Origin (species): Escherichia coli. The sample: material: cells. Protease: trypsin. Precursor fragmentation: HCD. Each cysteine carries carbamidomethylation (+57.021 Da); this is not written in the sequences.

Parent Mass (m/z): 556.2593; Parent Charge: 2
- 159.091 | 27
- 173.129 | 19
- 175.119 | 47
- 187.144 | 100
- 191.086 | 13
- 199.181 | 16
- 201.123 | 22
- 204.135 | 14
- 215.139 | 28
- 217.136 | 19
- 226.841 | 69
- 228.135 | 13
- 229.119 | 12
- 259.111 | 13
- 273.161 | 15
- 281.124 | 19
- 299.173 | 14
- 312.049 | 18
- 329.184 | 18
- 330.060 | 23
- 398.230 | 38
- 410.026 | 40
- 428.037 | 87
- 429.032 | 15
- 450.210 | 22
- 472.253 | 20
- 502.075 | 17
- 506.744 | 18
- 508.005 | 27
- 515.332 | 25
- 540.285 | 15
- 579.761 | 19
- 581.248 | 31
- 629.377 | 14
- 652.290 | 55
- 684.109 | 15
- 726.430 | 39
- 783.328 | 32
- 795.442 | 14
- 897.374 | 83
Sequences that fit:
1. TLNMAMSGMR, probability 0.99
Modifications: none; Chemical formula: C43H78N14O14S3; Calculated monoisotopic mass: 1110.4984 Da; Precursor mass error: +5.1 ppm; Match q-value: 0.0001; Measured neutral mass: 1110.504 Da
Fragment ions: y1 = 175.12, a2 = 187.14, b2 = 215.14, b3 = 329.18, y4 = 450.21, y5 = 581.25, y6 = 652.29, y7 = 783.33, y8 = 897.37